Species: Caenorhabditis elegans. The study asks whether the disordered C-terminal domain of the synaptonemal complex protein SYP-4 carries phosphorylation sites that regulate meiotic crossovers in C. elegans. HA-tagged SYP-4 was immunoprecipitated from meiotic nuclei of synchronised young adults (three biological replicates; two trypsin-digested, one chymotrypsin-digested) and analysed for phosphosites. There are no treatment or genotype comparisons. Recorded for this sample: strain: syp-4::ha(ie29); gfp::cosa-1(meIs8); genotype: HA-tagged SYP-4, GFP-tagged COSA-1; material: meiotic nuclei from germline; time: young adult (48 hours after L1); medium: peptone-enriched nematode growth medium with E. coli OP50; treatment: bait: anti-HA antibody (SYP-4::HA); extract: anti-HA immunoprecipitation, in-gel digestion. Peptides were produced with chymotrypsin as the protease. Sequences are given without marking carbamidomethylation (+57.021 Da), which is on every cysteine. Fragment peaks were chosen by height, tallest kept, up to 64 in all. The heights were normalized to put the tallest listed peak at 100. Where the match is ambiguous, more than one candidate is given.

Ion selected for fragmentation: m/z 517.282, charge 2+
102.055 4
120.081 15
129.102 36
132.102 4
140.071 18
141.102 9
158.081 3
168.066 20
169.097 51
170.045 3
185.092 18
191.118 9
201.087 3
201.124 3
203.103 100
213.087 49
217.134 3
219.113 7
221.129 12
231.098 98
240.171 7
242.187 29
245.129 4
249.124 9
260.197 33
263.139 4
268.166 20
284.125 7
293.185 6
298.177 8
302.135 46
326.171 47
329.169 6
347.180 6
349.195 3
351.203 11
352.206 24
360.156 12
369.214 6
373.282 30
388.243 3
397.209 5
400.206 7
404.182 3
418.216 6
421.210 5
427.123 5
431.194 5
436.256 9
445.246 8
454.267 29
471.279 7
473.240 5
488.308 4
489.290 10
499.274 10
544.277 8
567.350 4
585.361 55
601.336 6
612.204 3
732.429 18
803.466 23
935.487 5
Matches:
1. TEAFPDLKL	0.99
Modified residues: none
Elemental formula: C48H76N10O15
Monoisotopic mass: 1032.5492 Da
Share of listed intensity explained: 64%
Bond coverage: 7 of 8
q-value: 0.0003
Protein match: Nucleolar protein 56 (nol-56, Q21276)
Species: Caenorhabditis elegans
Order not shown by the fragments: T1-E2
Peak assignments: 203.103 (a2), 231.098 (b2), 585.361 (y5), 213.087 (b2-H2O), 326.171 (int(PDL)), 302.135 (b3), 260.197 (y2), 373.282 (y3), 454.267 (int(PDLK)), 242.187 (y2-H2O), 803.466 (y7), 732.429 (y6), 120.081 (imm F), 360.156 (int(FPD)), 191.118 (int(AF-CO)), 284.125 (b3-H2O), 471.279 (y4-NH3), 219.113 (int(AF)), 293.185 (y5++), 473.240 (int(FPDL)), 431.194 (b4-H2O), 132.102 (y1), 102.055 (imm E), 567.350 (y5-H2O), 488.308 (y4), 245.129 (int(FP)), 217.134 (int(FP-CO)), 201.087 (int(EA))